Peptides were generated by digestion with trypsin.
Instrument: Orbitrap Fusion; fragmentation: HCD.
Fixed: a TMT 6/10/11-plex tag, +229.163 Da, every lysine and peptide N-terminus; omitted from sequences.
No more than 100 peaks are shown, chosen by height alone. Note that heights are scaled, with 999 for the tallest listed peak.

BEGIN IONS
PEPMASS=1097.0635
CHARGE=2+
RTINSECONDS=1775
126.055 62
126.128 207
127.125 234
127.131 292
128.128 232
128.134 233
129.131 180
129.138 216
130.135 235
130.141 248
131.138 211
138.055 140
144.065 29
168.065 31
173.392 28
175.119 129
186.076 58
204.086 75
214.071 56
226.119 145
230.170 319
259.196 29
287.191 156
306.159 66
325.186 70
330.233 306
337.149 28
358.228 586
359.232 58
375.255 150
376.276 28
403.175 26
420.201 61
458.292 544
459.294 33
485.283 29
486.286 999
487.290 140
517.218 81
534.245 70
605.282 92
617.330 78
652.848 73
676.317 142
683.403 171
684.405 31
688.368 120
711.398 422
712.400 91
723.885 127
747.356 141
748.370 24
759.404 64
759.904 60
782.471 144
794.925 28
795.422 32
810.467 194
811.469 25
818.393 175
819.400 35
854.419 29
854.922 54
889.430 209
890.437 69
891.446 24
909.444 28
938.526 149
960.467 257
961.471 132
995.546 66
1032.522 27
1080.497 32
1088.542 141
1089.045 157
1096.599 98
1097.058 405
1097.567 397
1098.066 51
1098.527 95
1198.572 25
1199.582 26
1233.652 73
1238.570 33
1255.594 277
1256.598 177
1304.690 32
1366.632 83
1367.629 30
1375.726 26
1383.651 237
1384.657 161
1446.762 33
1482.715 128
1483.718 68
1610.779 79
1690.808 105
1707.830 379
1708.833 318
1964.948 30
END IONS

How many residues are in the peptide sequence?
The peptide has 20 residues.

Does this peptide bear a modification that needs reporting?
Nope.

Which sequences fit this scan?
GAQPQVQGTHAAAAAANNMR
Conf.: very high
Not ruled out: none found

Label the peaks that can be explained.
126.128 reporter, 127.125 reporter, 127.131 reporter, 128.128 reporter, 128.134 reporter, 129.131 reporter, 129.138 reporter, 130.135 reporter, 130.141 reporter, 131.138 reporter, 175.119 y1+, 226.119 int(QP), 230.170 whole tag, 259.196 a1+, 287.191 b1+, 306.159 y2+, 325.186 int(PQV), 330.233 a2+, 358.228 b2+, 359.232 b2+ isotope, 403.175 y3-NH3+, 420.201 y3+, 458.292 a3+, 459.294 a3+ isotope, 486.286 b3+, 487.290 b3+ isotope, 517.218 y4-NH3+, 534.245 y4+, 605.282 y5+, 617.330 b10++, 652.848 b11++, 676.317 y6+, 683.403 a5+, 684.405 a5+ isotope, 688.368 b12++, 711.398 b5+, 712.400 b5+ isotope, 723.885 b13++, 747.356 y7+, 759.404 b14++, 759.904 b14++ isotope, 782.471 a6+, 794.925 b15++, 795.422 b15++ isotope, 810.467 b6+, 811.469 b6+ isotope, 818.393 y8+, 819.400 y8+ isotope, 854.419 y17++, 854.922 y17++ isotope, 889.430 y9+, 890.437 y9+ isotope, 891.446 y9+ 2nd isotope, 909.444 y18-H2O++, 938.526 b7+, 960.467 y10+, 961.471 y10+ isotope, 995.546 b8+, 1080.497 y11-NH3+, 1088.542 precursor-NH3++, 1089.045 precursor-NH3++ isotope, 1097.058 precursor++, 1097.567 precursor++ isotope, 1098.066 precursor++ 2nd isotope, 1198.572 y12+, 1199.582 y12+ isotope, 1233.652 b10+, 1238.570 y13-NH3+, 1255.594 y13+, 1256.598 y13+ isotope, 1304.690 b11+, 1366.632 y14-NH3+, 1367.629 y14-NH3+ isotope, 1375.726 b12+, 1383.651 y14+, 1384.657 y14+ isotope, 1446.762 b13+, 1482.715 y15+, 1483.718 y15+ isotope, 1610.779 y16+, 1690.808 y17-NH3+, 1707.830 y17+, 1708.833 y17+ isotope

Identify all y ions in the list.
y1, y2, y3, y4, y5, y6, y7, y8, y9, y10, y12, y13, y14, y15, y16 and y17.